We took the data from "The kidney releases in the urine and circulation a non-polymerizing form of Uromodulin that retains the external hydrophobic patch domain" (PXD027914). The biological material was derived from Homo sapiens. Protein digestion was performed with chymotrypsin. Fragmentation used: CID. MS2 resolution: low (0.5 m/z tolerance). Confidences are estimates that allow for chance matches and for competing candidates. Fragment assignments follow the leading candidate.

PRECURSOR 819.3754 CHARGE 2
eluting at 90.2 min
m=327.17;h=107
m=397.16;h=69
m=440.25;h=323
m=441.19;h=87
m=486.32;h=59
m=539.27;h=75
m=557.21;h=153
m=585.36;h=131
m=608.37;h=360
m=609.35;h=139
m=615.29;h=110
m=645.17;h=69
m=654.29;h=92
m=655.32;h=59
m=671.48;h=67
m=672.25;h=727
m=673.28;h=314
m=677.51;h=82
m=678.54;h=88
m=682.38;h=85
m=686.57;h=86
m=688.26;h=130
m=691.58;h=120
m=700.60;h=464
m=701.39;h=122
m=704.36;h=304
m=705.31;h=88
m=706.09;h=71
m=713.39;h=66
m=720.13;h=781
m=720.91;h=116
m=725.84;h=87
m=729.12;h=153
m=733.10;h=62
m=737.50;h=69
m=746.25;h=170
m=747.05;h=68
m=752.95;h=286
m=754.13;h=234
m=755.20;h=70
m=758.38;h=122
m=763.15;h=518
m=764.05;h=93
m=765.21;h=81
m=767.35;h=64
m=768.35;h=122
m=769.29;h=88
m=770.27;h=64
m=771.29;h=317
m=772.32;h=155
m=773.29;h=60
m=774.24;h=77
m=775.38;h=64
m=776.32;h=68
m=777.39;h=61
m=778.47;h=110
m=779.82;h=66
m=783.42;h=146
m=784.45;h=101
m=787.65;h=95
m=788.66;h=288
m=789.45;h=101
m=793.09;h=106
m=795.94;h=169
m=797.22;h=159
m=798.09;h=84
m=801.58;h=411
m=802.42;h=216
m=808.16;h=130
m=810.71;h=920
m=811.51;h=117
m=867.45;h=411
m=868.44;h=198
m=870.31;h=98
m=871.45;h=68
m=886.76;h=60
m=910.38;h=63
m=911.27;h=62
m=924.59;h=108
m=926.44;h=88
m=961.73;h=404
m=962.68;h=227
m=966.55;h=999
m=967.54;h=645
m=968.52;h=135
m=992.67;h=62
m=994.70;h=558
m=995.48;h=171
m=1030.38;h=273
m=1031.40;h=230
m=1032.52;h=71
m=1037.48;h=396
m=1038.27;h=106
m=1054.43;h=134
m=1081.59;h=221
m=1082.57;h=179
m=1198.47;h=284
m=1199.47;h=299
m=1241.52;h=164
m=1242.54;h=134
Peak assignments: y4 397.16 | y5 +C[+57.0215] 557.21 | y6 +D 672.25 | y7 +V 771.29 | y8 +V 870.31 | y9 +C[+57.0215] 1030.38 | y11 +PA 1198.47 | y14^2+ +GRL 763.15 | b3 +[+42.0106]-AGR 327.17 | b4 +L 440.25 | b6 +PA 608.37 | b7 +C[+57.0215] 768.35 | b8 +V 867.45 | b9 +V 966.55 | b10 +D 1081.59 | b11 +C[+57.0215] 1241.52 | b13^2+ +GT 700.60 | y5-H2O 539.27 | precursor-H2O^2+ 810.71 | b4 isotope 441.19 | b6 isotope 609.35 | y6 isotope 673.28 | y7 isotope 772.32 | b8 isotope 868.44 | y8 isotope 871.45 | b9 isotope 967.54 | b10 isotope 1082.57 | b11 isotope 1242.54
Candidates, best first:
1. [+42.0106]-AGRLPAC[+57.0215]VVDC[+57.0215]GTGY	secure
Modifications: acetylation on the N-terminus, carbamidomethylation on C7 and carbamidomethylation on C11
Chemical formula: C68H108N20O23S2
Calculated monoisotopic mass: 1636.7338 Da
Precursor mass error: +1.5 ppm
Cleavages seen: 10 of 14
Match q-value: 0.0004
Protein: Actin-related protein 3 (ACTR3, P61158)
Observed mass: 1636.736 Da